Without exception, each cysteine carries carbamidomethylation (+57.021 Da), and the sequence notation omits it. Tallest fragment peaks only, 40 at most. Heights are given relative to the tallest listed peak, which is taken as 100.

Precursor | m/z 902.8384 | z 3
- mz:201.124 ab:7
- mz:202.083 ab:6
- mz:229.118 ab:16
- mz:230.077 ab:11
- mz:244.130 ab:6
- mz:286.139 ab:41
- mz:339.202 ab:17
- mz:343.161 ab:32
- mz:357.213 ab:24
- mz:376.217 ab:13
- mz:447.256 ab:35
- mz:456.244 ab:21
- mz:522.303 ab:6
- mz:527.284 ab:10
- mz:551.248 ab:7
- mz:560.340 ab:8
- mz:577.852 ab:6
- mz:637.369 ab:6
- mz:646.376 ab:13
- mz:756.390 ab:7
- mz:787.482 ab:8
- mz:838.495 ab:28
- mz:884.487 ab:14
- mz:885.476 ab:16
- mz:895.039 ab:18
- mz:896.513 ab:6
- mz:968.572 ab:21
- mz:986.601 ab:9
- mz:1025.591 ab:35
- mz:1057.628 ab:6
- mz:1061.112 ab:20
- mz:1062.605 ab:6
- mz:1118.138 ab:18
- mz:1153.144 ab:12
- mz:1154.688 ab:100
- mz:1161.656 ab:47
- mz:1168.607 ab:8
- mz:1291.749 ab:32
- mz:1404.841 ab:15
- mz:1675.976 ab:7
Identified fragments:
y9	986.601
y10	1057.628
y11	1154.688
y11^2+	577.852
y12	1291.749
y12^2+	646.376
y13	1404.841
y16	1675.976
y16^2+	838.495
y17^2+	895.039
y18^2+	968.572
y19^2+	1025.591
y20^2+	1061.112
y21^2+	1118.138
y22^2+	1161.656
b2	229.118
b3	286.139
y12-18^2+	637.369
y22-17^2+	1153.144
a2	201.124
int. SN	202.083
int. GVS	244.130
Proposed peptide: LDGVSNANFLGTIIHPAGSISQLLLR
Estimated probability: 99%
PTMs: none
Calculated monoisotopic mass: 2705.4864 Da
Precursor error: +2.6 ppm
Matched intensity: 65%
Backbone bonds with an ion: 14 of 25

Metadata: Protease: trypsin. Spectra were recorded on Q Exactive HF-X using HCD fragmentation.